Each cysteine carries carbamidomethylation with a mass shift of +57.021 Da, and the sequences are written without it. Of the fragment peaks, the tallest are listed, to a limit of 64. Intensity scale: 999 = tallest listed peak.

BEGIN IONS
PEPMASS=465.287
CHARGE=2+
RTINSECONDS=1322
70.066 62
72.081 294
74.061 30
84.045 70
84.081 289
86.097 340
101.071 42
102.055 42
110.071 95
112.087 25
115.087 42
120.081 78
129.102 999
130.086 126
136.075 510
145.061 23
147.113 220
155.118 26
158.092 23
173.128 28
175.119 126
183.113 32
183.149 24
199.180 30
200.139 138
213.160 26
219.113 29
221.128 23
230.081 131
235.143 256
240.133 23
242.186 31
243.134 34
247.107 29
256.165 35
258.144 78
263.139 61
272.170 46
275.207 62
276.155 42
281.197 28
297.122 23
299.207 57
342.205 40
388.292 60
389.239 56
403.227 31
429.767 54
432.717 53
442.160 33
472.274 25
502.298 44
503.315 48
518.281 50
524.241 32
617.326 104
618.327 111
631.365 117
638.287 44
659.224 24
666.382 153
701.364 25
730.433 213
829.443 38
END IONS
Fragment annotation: y1 = 147.113; y2 = 276.155; y3 = 389.239; y4 = 518.281; y5 = 631.365; y6 = 730.433; y7^2+ = 429.767; b2 = 200.139; b3 = 299.207; y1-18 = 129.102; y1-17 = 130.086; y2-18 = 258.144; b2-17 = 183.113; b3-18 = 281.197; imm(V) = 72.081; imm(E-18) = 84.045; imm(K-17) = 84.081; imm(L/I) = 86.097; imm(E) = 102.055
Possible sequences:
* AKVIELEK, probability 0.99
Modifications: none
Elemental formula: C42H76N10O13
Calculated mass: 928.5593 Da
Explained intensity: 53%
Cleavages seen: 7 of 7
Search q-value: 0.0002
Observed mass: 928.559 Da
Residues the ladder does not order: none

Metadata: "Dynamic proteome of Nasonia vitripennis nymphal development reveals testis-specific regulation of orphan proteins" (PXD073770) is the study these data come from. Sample origin: Nasonia vitripennis. The protease used was trypsin. The mass spectrometer used for acquisition was Q Exactive HF.